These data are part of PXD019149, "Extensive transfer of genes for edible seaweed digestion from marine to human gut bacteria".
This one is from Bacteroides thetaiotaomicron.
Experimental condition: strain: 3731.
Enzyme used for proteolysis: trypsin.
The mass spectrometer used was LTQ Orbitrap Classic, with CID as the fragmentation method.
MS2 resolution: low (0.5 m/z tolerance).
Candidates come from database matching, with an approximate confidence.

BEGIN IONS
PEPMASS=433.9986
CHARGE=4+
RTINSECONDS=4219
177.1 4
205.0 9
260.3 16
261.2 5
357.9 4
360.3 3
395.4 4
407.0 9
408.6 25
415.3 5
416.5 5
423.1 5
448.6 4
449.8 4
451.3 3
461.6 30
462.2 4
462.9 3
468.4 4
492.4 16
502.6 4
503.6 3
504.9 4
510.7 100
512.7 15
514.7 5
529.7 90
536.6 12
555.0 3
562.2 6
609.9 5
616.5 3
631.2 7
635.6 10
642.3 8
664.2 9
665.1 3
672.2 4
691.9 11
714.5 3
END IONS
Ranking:
* FGFVVRPDANKLEIK | 99%
Monoisotopic mass: 1731.9672 Da; Mass error: -1.1 ppm; Share of listed intensity explained: 68%; Bond coverage: 6 of 14; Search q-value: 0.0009; Taxon: Bacteroides thetaiotaomicron; Observed mass: 1731.965 Da; Order not shown by the fragments: F1-G2, V5-D8, A9-K11, L12-E13, I14-K15
Identified fragments: b2 at 205.0, y2 at 260.3, y7^2 at 408.6, b4 at 451.3, y12^3 at 461.6, b13^3 at 492.4, y4 at 502.6, y13^3 at 510.7, y14^3 or b14^3 at 529.7, b11^2 at 616.5, b12-18^2 at 664.2, y12^2 at 691.9